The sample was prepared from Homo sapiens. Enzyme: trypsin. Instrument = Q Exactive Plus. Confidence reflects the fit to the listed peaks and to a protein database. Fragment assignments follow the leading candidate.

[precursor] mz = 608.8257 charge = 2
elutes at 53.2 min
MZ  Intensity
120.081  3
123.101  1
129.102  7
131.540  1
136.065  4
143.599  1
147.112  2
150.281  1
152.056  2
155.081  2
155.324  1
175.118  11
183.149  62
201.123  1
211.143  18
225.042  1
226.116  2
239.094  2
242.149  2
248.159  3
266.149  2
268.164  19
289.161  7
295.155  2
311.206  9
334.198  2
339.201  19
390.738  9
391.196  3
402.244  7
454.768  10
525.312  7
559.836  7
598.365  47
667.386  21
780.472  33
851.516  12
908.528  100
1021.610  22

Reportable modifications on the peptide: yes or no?
Modified: yes (phosphorylation on S6).

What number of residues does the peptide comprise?
Residues: 11.

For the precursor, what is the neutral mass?
Evaluating 2 × (m/z − 1.00728) gives 1215.637 Da.

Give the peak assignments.
908.528 y9-H3PO4
183.149 a2
598.365 y5
780.472 y7-H3PO4
1021.610 y10-H3PO4
667.386 y6-H3PO4
268.164 b3
339.201 b4
211.143 b2
175.118 y1
454.768 y9-H3PO4²⁺
311.206 a4
390.738 y7-H3PO4²⁺
289.161 y2
402.244 y3
559.836 precursor-H3PO4²⁺
334.198 y6-H3PO4²⁺
242.149 internal LGA

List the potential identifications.
1. PLGAIS[Phospho]PVLNR: 0.99

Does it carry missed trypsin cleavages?
Missed sites: 0.

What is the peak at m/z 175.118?
m/z 175.118 is identified as y1, representing the last residue (R), charge 1+.